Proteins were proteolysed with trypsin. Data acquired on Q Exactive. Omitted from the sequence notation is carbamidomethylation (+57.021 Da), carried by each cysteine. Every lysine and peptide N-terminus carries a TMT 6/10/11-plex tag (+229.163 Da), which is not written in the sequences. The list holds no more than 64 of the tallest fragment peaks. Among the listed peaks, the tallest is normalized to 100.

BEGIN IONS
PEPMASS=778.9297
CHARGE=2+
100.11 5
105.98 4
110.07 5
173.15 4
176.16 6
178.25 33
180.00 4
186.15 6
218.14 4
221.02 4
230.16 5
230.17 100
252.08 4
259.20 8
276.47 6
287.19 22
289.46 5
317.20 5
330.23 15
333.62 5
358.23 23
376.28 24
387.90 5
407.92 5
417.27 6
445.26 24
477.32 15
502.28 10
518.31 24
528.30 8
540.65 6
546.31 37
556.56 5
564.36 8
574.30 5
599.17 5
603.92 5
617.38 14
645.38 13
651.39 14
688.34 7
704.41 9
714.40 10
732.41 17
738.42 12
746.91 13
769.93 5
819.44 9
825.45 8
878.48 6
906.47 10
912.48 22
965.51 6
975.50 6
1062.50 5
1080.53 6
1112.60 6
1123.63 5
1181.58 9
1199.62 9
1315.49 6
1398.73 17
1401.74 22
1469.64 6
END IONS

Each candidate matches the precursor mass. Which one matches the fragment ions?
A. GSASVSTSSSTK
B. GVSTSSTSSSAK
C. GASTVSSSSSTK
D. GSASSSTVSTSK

C, GASTVSSSSSTK.

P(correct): 99%
Fragment matches:
- 230.17: cleaved tag
- 259.20: a1
- 287.19: b1
- 330.23: a2
- 358.23: b2
- 376.28: y1
- 417.27: a3
- 445.26: b3
- 477.32: y2
- 518.31: a4
- 528.30: b4-H2O
- 546.31: b4
- 564.36: y3
- 617.38: a5
- 645.38: b5
- 651.39: y4
- 704.41: a6
- 714.40: b6-H2O
- 732.41: b6
- 738.42: y5
- 769.93: prec-H2O++
- 819.44: b7
- 825.45: y6
- 878.48: a8
- 906.47: b8
- 912.48: y7
- 975.50: b9-H2O
- 1080.53: b10
- 1112.60: y9
- 1181.58: b11